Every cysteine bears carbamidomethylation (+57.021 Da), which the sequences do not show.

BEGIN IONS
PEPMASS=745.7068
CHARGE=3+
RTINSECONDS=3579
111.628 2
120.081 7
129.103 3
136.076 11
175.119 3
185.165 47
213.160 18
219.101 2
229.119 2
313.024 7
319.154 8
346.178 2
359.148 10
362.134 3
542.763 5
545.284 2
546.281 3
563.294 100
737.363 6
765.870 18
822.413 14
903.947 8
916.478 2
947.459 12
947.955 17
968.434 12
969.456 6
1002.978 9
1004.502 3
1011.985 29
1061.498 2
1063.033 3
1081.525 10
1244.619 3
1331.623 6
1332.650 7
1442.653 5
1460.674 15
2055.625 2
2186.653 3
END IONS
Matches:
- IVESYIGFIESYRDPFGSR 99%
Modifications: none
Explained intensity: 72%
Backbone bonds with an ion: 9 of 18
Taxon: Homo sapiens
Precursor neutral mass: 2234.099 Da
Residues whose order the peaks leave open: I1-V2, F8-E10, S11-D14, P15-S18
Annotation:
120.081,F immonium
136.076,Y immonium
175.119,y1
185.165,a2
213.160,b2
229.119,int(VE)
542.763,y9²⁺
545.284,y5-H2O
563.294,y5
737.363,y12²⁺
765.870,y13²⁺
822.413,y14²⁺
903.947,y15²⁺
947.459,y16²⁺
947.955,y16²⁺ M+1
1002.978,y17-H2O²⁺
1011.985,y17²⁺

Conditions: Source organism: Homo sapiens. MS/MS fragmentation: HCD.